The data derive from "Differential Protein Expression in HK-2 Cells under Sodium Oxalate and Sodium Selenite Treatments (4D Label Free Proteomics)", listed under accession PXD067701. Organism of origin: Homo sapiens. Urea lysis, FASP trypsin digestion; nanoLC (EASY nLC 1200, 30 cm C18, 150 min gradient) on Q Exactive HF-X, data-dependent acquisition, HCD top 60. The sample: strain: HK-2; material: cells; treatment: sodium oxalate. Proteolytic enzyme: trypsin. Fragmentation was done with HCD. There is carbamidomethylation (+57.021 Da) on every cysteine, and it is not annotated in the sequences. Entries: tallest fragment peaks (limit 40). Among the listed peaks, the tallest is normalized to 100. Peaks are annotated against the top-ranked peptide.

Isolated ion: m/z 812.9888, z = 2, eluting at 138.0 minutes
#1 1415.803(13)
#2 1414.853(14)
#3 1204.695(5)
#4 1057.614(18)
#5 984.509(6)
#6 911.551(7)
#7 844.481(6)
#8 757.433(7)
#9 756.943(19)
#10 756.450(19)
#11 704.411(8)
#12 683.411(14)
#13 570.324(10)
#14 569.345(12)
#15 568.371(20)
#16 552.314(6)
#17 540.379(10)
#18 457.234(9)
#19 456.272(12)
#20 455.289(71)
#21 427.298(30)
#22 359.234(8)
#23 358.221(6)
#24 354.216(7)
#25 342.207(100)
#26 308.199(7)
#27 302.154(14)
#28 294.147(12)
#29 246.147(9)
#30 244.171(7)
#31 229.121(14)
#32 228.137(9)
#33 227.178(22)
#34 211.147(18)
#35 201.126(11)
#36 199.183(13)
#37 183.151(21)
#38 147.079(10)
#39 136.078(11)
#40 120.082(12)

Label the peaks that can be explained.
147.079	y(1)+
294.147	y(2)+
704.411	y(6)+
1057.614	y(9)+
1204.695	y(10)+
1414.853	y(12)+
756.450	y(13)++
211.147	b(2)+
308.199	b(3)+
183.151	a(2)+
354.216	int. PQK
358.221	int. PLF
120.082	Imm-F

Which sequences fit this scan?
#1 IPPLFPQKPLSLFQ [99%]

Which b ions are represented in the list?
b2 and b3.

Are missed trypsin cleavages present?
No missed sites.

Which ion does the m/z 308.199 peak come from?
m/z 308.199 is labelled b(3)+, which refers to the first 3 residues (IPP), charge 1+.

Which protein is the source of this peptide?
Cell cycle and apoptosis regulator protein 2 (CCAR2, Q8N163), residues 155 to 168.